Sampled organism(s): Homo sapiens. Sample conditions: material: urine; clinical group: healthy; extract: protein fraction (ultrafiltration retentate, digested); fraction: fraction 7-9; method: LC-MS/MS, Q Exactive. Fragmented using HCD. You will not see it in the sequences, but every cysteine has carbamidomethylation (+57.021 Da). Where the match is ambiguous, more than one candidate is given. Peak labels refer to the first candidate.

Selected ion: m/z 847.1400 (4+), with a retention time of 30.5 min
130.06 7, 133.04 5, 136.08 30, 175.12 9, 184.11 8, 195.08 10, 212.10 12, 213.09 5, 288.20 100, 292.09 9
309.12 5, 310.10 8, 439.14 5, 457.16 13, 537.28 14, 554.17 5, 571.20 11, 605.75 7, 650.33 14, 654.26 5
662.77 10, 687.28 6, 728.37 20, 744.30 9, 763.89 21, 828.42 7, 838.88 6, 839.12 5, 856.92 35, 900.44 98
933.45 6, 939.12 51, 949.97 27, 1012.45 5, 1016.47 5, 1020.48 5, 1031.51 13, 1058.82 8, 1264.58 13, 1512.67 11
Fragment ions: 175.12 y1; 288.20 y2; 537.28 y8^2; 650.33 y10^2; 728.37 y12^2; 763.89 y13^2; 828.42 y14^2; 856.92 y15^2; 900.44 y16^2; 949.97 y17^2; 1031.51 y18^2; 939.12 y24^3; 1020.48 y26^3; 1058.82 y27^3; 212.10 b2; 571.20 b5; 662.77 b11^2; 744.30 b12^2; 195.08 b2-17; 309.12 b3-18; 310.10 b3-17; 439.14 b4-17; 554.17 b5-17; 654.26 b11-17^2; 184.11 a2; 213.09 int. PD; 457.16 int. PDED; 133.04 Imm-C(cam); 136.08 Imm-Y
Ranking:
1. NPDEDPRGPWCYVSGEAGVPEKRPCEDLR - 99%
Chemical formula: C143H217N43O49S2; Monoisotopic mass: 3384.5252 Da; Precursor mass error: +1.7 ppm; Backbone bonds with an ion: 14 of 28; Organism: Homo sapiens